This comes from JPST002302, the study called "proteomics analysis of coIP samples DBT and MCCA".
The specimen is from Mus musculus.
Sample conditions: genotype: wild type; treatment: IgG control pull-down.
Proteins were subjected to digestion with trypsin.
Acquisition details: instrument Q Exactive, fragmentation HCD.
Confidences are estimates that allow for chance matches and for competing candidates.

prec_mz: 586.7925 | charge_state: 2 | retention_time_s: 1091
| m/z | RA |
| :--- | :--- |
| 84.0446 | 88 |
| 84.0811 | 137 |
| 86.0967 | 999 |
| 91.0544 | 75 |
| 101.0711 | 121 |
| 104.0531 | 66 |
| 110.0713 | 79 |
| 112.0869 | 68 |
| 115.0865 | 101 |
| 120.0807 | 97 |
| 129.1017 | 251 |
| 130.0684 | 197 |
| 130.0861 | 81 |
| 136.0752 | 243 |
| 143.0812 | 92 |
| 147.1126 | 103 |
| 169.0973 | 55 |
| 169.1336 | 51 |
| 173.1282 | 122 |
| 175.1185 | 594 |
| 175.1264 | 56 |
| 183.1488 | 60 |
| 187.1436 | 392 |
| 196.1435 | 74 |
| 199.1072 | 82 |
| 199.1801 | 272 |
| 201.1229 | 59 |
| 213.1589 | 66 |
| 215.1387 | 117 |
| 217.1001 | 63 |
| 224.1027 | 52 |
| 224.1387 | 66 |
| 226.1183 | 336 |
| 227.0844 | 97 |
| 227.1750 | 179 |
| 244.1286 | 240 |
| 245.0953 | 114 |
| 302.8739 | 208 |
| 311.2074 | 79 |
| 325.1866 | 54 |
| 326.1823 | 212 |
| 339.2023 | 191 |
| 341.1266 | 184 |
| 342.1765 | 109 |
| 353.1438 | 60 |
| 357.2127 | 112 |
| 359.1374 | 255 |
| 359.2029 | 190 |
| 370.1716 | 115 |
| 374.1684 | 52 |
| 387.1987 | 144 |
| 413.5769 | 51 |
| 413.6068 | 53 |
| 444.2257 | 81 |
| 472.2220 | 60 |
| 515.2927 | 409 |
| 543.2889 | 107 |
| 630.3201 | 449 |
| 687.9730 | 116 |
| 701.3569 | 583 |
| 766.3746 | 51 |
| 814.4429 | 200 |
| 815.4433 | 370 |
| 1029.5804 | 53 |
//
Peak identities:
y1	175.1185
y3	387.1987
y5	543.2889
y6	630.3201
y7	701.3569
y8	814.4429
b2	245.0953
b3	359.1374
b4	472.2220
y3-NH3	370.1716
y7-H2O++	342.1765
b2-H2O	227.0844
b3-H2O	341.1266
a1	130.0684
a2	217.1001
a4	444.2257
int(SGV-H2O)	226.1183
int(SGV)	244.1286
imm(L/I)	86.0967
imm(M)	104.0531
imm(R-NH3)	112.0869
Candidate: (+26)-MSNLASGVPDR
Posterior probability: 85%
PTMs: an acetaldehyde adduct on the N-terminus | Theoretical neutral mass: 1171.5656 Da | Mass error: +4.2 ppm | Precursor neutral mass: 1171.570 Da